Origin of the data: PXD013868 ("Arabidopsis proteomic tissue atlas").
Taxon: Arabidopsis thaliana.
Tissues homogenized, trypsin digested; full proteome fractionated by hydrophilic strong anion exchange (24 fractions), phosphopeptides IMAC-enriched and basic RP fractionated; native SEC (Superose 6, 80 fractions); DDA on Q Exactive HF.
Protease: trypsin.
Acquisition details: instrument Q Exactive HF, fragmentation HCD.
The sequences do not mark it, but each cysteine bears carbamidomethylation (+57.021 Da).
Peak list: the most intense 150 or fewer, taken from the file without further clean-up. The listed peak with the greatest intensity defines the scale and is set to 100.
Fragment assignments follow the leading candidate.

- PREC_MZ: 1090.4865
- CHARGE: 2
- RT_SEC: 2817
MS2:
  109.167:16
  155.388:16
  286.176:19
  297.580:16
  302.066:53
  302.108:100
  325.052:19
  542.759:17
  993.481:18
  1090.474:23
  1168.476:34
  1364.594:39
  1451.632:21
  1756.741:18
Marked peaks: 1168.476 = y11; 1364.594 = y13; 1451.632 = y14; 286.176 = b3
Peptide: TAIAQDESPVSGM(+15.99)DVDNTADK
How sure: weak